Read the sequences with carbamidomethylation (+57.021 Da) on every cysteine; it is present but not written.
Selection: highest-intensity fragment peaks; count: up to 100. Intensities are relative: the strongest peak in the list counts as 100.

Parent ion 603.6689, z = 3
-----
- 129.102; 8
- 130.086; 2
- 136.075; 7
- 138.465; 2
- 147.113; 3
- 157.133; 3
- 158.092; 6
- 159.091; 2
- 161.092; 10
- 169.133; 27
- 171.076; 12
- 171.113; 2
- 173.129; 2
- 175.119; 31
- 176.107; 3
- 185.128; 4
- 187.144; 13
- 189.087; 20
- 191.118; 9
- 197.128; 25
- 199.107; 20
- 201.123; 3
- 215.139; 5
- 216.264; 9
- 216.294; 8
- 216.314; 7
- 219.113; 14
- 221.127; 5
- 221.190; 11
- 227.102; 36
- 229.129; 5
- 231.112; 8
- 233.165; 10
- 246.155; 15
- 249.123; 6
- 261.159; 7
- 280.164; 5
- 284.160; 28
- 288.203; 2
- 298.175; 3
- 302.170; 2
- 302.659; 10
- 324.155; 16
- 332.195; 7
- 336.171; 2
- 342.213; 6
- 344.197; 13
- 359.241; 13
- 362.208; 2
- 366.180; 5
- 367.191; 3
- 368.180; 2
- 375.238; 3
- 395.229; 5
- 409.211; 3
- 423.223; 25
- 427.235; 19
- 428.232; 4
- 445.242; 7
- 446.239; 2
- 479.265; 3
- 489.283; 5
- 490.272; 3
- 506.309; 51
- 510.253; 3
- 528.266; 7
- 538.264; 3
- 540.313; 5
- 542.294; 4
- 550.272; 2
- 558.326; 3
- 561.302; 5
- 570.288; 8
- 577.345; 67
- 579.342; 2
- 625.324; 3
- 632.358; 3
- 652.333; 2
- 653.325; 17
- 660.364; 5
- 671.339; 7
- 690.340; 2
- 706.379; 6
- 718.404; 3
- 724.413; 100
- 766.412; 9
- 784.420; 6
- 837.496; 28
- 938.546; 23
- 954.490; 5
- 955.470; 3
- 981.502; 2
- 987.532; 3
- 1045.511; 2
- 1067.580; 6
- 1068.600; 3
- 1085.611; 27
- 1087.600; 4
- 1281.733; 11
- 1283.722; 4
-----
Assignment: TSIPEPVFTLFAFLAR - confident, 99%
Modified residues: none; From protein: RhoGAP (EmuJ_001146600, A0A068YNS9); Observed mass: 1807.985 Da; Order not shown by the fragments: T1-S2, P4-E5
Identified fragments: 175.119 (y1) | 246.155 (y2) | 359.241 (y3) | 506.309 (y4) | 577.345 (y5) | 724.413 (y6) | 837.496 (y7) | 938.546 (y8) | 1085.611 (y9) | 1281.733 (y11) | 189.087 (b2) | 302.170 (b3) | 528.266 (b5) | 625.324 (b6) | 158.092 (y1-NH3) | 229.129 (y2-NH3) | 342.213 (y3-NH3) | 489.283 (y4-NH3) | 171.076 (b2-H2O) | 284.160 (b3-H2O) | 510.253 (b5-H2O) | 706.379 (b7-H2O) | 954.490 (b9-H2O) | 1067.580 (b10-H2O) | 161.092 (a2) | 157.133 (LA-CO internal) | 169.133 (PV-CO internal) | 173.129 (SI-CO internal) | 185.128 (LA internal) | 187.144 (TL-CO internal) | 191.118 (FA-CO internal) | 197.128 (PV internal) | 199.107 (PE-CO internal) | 201.123 (SI internal) | 215.139 (TL internal) | 219.113 (FA internal) | 221.127 (FT-CO internal) | 227.102 (PE internal) | 231.112 (FT-H2O internal) | 233.165 (LF-CO internal) | 249.123 (FT internal) | 261.159 (LF internal) | 280.164 (SIP-H2O internal) | 298.175 (SIP internal) | 324.155 (PEP internal) | 332.195 (LFA internal) | 344.197 (PVF internal) | 362.208 (FTL internal) | 366.180 (FAF internal) | 423.223 (PEPV internal) | 445.242 (PVFT internal) | 479.265 (LFAF internal) | 558.326 (PVFTL internal) | 570.288 (PEPVF internal) | 671.339 (PEPVFT internal)

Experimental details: Biological source: Echinococcus multilocularis. Protein cleavage by trypsin. Fragmentation mode: HCD.